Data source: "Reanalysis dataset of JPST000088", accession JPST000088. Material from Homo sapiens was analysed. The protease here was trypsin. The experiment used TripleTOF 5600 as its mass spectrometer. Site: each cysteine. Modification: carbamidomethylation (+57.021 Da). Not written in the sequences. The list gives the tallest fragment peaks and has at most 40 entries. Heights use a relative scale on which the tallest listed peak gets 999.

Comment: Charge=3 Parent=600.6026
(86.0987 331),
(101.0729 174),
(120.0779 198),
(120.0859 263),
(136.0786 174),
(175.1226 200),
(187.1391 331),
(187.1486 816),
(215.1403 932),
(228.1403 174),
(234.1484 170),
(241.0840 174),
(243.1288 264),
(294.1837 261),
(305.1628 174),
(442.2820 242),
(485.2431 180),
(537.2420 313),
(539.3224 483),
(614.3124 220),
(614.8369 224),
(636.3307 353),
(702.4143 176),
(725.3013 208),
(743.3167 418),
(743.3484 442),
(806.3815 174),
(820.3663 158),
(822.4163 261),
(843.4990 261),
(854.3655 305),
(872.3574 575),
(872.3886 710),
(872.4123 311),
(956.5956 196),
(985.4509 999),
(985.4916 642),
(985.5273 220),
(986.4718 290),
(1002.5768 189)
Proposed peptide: AEQEGGMQFWVSSESK, probability 90%
Theoretical neutral mass: 1798.7832 Da | Error: +1.5 ppm | Bonds covered: 4 of 15 | Precursor neutral mass: 1798.786 Da | Order not fixed by the main ion series: A1-Q8, F9-W10, S12-E14, S15-K16
Explained peaks:
(86.0987 331) (?),
(101.0729 174) (?),
(120.0779 198) (imm. F),
(120.0859 263) (?),
(136.0786 174) (?),
(175.1226 200) (?),
(187.1391 331) (?),
(187.1486 816) (?),
(215.1403 932) (?),
(228.1403 174) (?),
(234.1484 170) (y2),
(241.0840 174) (?),
(243.1288 264) (?),
(294.1837 261) (?),
(305.1628 174) (?),
(442.2820 242) (?),
(485.2431 180) (y8²⁺),
(537.2420 313) (y5),
(539.3224 483) (?),
(614.3124 220) (?),
(614.8369 224) (?),
(636.3307 353) (y6),
(702.4143 176) (?),
(725.3013 208) (?),
(743.3167 418) (?),
(743.3484 442) (?),
(806.3815 174) (?),
(820.3663 158) (?),
(822.4163 261) (?),
(843.4990 261) (?),
(854.3655 305) (?),
(872.3574 575) (?),
(872.3886 710) (?),
(872.4123 311) (?),
(956.5956 196) (?),
(985.4509 999) (?),
(985.4916 642) (?),
(985.5273 220) (?),
(986.4718 290) (?),
(1002.5768 189) (?)